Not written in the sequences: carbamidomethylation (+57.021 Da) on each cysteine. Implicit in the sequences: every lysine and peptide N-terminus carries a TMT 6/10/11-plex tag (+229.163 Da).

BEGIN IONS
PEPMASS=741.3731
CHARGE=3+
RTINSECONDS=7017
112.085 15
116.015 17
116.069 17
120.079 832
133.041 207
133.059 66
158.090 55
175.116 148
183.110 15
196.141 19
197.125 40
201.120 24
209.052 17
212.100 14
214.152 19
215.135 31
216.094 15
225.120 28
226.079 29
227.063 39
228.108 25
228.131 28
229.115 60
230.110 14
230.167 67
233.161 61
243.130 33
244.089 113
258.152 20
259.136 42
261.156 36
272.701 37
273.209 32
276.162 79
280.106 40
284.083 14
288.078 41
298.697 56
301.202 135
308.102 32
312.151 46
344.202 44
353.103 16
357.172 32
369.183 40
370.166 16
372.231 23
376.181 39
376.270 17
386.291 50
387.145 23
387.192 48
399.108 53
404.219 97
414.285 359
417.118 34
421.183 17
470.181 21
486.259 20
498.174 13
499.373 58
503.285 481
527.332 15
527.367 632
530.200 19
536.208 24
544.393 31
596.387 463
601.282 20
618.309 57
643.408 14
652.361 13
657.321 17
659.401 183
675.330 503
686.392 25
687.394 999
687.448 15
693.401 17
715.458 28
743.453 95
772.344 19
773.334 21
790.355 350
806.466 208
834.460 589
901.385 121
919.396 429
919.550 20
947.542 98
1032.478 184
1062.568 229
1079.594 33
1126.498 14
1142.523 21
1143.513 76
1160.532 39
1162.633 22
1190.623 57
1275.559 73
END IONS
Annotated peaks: b4 = 687.39 | Imm-F = 120.08 | b3 = 527.37 | b5 = 834.46 | y6 = 675.33 | y4 = 503.29 | y8 = 919.40 | b2 = 414.29 | y7 = 790.36 | b7 = 1062.57 | a5 = 806.47 | Imm-C(cam) = 133.04 | y9 = 1032.48 | a4 = 659.40 | y1 = 175.12 | b1 = 301.20 | y8-H2O = 901.39 | internal DQ = 244.09 | b6 = 947.54 | y3 = 404.22 | y2 = 276.16 | y10-NH3 = 1143.51 | y11 = 1275.56 | intact tag = 230.17 | internal FL-CO = 233.16 | internal LD = 229.12 | a3 = 499.37 | b8 = 1190.62 | y5 = 618.31 | y1-NH3 = 158.09 | a2 = 386.29 | y3-NH3 = 387.19 | y2-NH3 = 259.14 | internal DGD = 288.08 | internal CF-CO = 280.11 | internal FLD = 376.18 | y10 = 1160.53 | internal FL = 261.16 | internal EDGD = 417.12 | internal LE = 243.13 | a1 = 273.21 | internal LDQ = 357.17 | internal CF = 308.10 | internal LE-CO = 215.14 | internal VQ = 228.13 | internal LE-H2O = 225.12 | internal LD-CO = 201.12 | internal CFLD = 536.21 | internal DGDV = 387.15 | a8 = 1162.63 | y7-NH3 = 773.33 | y10-H2O = 1142.52 | y5-NH3 = 601.28 | y2-H2O = 258.15 | y4-NH3 = 486.26 | a6 = 919.55 | y7-H2O = 772.34 | y6-H2O = 657.32 | internal LCF = 421.18 | internal DQ-CO = 216.09 | Imm-R-NH3 = 112.09 | internal QT-H2O = 212.10 | internal QT = 230.11
Sequences that fit: {"ALLCFLDQLEDGDVQTR": "very strong"}
Elemental formula: C93[13C]4H157N24[15N]O32S | Theoretical neutral mass: 2221.1252 Da | Mass error: -12.5 ppm | Share of listed intensity explained: 85% | Backbone bonds with an ion: 16 of 16 | From protein: Rho family-interacting cell polarization regulator 1 (Ripor1, Q68FE6) | Taxon: Mus musculus | Precursor neutral mass: 2221.097 Da | Residues the ladder does not order: none

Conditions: The sample was obtained from Mus musculus. Experimental condition: run type: fraction series; material: striatum; mixed conditions: vehicle + L-dopa and sitagliptin + L-dopa; fraction: fraction 09. The proteins underwent trypsin digestion. The fragmentation method was HCD, and the measurements were made on Orbitrap Exploris 240.